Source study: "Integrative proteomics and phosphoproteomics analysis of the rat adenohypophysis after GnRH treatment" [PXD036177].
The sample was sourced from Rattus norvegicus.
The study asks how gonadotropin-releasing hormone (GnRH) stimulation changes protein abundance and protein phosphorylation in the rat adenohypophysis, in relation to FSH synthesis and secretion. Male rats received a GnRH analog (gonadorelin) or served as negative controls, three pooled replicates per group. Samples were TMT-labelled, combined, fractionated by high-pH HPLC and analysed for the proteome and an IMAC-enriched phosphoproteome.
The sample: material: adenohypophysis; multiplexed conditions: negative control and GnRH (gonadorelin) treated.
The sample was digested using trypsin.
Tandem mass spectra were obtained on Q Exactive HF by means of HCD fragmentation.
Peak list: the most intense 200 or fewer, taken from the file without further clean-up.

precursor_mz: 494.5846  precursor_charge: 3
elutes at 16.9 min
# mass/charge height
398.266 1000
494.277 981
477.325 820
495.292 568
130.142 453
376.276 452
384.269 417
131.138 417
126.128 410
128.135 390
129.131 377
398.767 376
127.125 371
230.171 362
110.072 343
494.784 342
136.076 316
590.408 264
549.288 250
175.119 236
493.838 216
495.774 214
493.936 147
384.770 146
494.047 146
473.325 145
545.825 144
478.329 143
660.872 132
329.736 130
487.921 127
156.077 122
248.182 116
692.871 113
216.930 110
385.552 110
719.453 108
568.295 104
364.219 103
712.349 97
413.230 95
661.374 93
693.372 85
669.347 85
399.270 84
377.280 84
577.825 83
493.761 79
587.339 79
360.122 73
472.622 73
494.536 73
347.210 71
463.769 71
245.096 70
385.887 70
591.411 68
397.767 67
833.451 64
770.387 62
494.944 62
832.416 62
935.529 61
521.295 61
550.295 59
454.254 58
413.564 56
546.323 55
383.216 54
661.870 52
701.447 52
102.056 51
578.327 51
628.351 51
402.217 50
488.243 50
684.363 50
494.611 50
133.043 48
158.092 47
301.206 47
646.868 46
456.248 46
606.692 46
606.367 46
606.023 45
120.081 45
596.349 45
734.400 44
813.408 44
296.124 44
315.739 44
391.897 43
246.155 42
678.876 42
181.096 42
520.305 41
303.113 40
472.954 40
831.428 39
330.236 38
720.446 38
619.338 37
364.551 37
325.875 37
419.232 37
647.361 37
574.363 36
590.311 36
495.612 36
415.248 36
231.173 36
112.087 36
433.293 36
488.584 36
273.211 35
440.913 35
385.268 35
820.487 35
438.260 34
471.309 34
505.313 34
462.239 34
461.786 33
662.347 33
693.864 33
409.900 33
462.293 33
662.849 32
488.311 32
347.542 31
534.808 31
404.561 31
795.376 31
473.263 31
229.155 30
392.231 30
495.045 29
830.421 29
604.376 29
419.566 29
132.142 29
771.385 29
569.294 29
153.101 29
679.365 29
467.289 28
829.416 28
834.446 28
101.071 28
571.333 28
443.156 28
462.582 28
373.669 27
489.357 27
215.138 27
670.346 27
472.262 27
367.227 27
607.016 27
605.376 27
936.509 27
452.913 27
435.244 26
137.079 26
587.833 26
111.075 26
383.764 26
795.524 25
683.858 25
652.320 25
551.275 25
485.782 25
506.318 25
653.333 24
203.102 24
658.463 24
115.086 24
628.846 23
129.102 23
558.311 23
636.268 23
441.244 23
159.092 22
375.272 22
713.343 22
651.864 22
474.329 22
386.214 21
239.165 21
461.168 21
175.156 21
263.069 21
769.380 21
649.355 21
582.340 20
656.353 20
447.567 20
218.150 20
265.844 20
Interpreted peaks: 175.119 -> y1+ +R; 246.155 -> y2+ +A; 383.216 -> y3+ +H; 454.254 -> y4+ +A; 568.295 -> y5+ +N; 669.347 -> y6+ +T; 770.387 -> y7+ +T; 402.217 -> b2+ +(tmt)-N(deam)G; 549.288 -> b3+ +F; 712.349 -> b4+ +Y; 813.408 -> b5+ +T; 158.092 -> y1-NH3+; 551.275 -> y5-NH3+; 652.320 -> y6-NH3+; 795.376 -> b5-H2O+; 521.295 -> a3+; 488.584 -> p-H2O+++; 110.072 -> immonium H; 112.087 -> immonium R-NH3; 120.081 -> immonium F; 136.076 -> immonium Y; 230.171 -> whole tag; 126.128 -> reporter ion; 127.125 -> reporter ion; 128.135 -> reporter ion; 129.131 -> reporter ion; 130.142 -> reporter ion; 131.138 -> reporter ion; 111.075 -> immonium H isotope; 132.142 -> reporter ion isotope; 137.079 -> immonium Y isotope; 231.173 -> whole tag isotope; 550.295 -> b3+ isotope; 569.294 -> y5+ isotope; 670.346 -> y6+ isotope; 771.385 -> y7+ isotope
Candidate: (tmt)-N(deam)GFYTTNAHAR
How sure: 95%
Calculated monoisotopic mass: 1480.7262 Da | Error: +3.9 ppm | Intensity explained: 28% | Bonds covered: 9 of 10 | Measured neutral mass: 1480.732 Da